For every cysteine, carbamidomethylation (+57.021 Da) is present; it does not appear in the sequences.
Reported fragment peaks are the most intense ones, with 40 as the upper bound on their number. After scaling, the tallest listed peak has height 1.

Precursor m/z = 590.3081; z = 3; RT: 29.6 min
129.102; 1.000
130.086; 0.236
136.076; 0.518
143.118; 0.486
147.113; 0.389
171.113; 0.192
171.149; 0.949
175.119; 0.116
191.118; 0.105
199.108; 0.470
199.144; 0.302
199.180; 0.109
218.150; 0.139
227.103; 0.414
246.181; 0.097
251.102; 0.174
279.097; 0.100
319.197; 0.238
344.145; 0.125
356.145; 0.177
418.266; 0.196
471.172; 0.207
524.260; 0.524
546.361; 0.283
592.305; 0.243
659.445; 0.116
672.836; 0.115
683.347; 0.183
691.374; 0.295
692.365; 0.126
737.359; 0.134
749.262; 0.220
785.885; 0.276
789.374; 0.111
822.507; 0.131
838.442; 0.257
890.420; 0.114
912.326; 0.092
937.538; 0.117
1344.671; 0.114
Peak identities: 147.113 [y1], 218.150 [y2], 319.197 [y3], 418.266 [y4], 546.361 [y5], 659.445 [y6], 822.507 [y7], 937.538 [y8], 1344.671 [y11], 672.836 [y11^2], 737.359 [y12^2], 785.885 [y13^2], 524.260 [y13^3], 199.144 [b2], 129.102 [y1-18], 130.086 [y1-17], 171.149 [a2], 199.108 [PE-28 internal], 227.103 [PE internal], 251.102 [DY-28 internal], 279.097 [DY internal], 356.145 [PEE internal], 471.172 [PEED internal], 749.262 [PEEDYD internal], 136.076 [imm(Y)]
Best hit: VVPEEDYDYIKVTAK, probability 0.99
Precursor error: +5.3 ppm; Bond coverage: 11 of 14; Protein match: Lipoprotein (Cthe_1098, A3DEF1); Protein positions: 187-201; Protein's organism: Acetivibrio thermocellus; Neutral mass: 1767.902 Da

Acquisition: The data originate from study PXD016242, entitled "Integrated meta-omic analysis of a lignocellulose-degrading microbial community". Sample conditions: organism: SEM1b microbial consortium (Ruminiclostridium thermocellum, Coprothermobacter proteolyticus, Methanothermobacter thermautotrophicus and others); material: cells from culture; medium: spruce cellulose medium; time: 23 h. Protease for the digest: trypsin. Note that the data were acquired on Q Exactive with HCD fragmentation.